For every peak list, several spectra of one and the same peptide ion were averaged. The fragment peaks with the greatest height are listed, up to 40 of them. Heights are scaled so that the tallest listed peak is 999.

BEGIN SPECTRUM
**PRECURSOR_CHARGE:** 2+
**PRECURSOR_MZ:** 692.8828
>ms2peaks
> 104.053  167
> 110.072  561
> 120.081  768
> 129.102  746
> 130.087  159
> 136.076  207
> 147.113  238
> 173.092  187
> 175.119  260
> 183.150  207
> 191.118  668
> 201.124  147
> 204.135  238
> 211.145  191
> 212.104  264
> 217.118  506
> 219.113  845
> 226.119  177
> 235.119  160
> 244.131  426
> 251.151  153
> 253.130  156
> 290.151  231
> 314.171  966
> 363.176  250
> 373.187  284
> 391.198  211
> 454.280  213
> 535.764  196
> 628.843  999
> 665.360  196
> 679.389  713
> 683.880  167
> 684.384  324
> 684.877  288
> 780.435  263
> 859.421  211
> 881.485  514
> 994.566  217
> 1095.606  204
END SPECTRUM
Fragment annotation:
m/z 147.113: y1
m/z 204.135: y2
m/z 454.280: y4
m/z 679.389: y6
m/z 780.435: y7
m/z 881.485: y8
m/z 994.566: y9
m/z 219.113: b2
m/z 290.151: b3
m/z 391.198: b4
m/z 129.102: y1-18
m/z 130.087: y1-17
m/z 373.187: b4-18
m/z 191.118: a2
m/z 683.880: parent-18^2
m/z 173.092: int AT
m/z 226.119: int PQ
m/z 251.151: int HI
m/z 363.176: int PQH
m/z 110.072: imm. H
m/z 120.081: imm. F
Hits:
1) AFATLTTPQHIGK (confident)
Modified residues: none
Molecular formula: C63H101N17O18
Monoisotopic mass: 1383.7510 Da

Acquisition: The sample originates from Escherichia coli. How were the ions fragmented? By HCD.